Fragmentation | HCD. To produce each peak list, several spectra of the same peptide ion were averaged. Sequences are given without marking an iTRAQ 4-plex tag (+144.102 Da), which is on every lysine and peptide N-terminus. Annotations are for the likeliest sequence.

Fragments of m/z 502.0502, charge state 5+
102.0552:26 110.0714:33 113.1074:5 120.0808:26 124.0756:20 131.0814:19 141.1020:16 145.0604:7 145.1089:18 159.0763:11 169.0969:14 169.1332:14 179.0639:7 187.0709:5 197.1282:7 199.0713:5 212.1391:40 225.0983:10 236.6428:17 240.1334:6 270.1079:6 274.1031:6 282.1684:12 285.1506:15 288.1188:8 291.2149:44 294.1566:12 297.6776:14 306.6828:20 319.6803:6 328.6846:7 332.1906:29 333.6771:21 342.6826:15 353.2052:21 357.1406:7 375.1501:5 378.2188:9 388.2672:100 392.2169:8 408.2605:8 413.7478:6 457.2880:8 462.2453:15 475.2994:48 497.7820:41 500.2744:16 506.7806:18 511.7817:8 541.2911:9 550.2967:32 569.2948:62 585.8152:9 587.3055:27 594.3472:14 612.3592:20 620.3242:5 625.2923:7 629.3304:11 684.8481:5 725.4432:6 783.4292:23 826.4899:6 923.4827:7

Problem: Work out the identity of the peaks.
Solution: {"102.0552": "Imm-E", "110.0714": "Imm-H", "120.0808": "Imm-F", "131.0814": "internal SA-CO", "145.0604": "internal SG", "145.1089": "intact tag", "159.0763": "internal SA", "169.1332": "internal PV-CO", "187.0709": "internal GE", "197.1282": "internal PV", "225.0983": "internal HS", "270.1079": "internal ESA-H2O", "274.1031": "internal SGE", "282.1684": "b1", "285.1506": "b4-H2O^2+", "288.1188": "internal ESA", "291.2149": "y1", "294.1566": "b4^2+", "297.6776": "y4-H2O^2+", "306.6828": "y4^2+", "333.6771": "b5-H2O^2+", "342.6826": "b5^2+", "353.2052": "b2", "375.1501": "internal ESAS", "388.2672": "y2", "392.2169": "b6^2+", "413.7478": "y6^2+", "457.2880": "y3-H2O", "462.2453": "b8-H3PO4^2+", "475.2994": "y3", "500.2744": "b3", "506.7806": "y8^2+", "511.7817": "b9-H3PO4^2+", "541.2911": "y9-H2O^2+", "550.2967": "y9^2+", "569.2948": "b4-H2O", "585.8152": "y10^2+", "587.3055": "b4", "594.3472": "y4-H2O", "612.3592": "y4", "620.3242": "y11-H2O^2+", "625.2923": "b10^2+", "629.3304": "y11^2+", "684.8481": "y12-H2O^2+", "725.4432": "y5", "783.4292": "b6", "826.4899": "y6", "923.4827": "b8-H3PO4"}

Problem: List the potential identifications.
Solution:
1. HAFSPVAS(ph)VESASGETLHSPK [95%]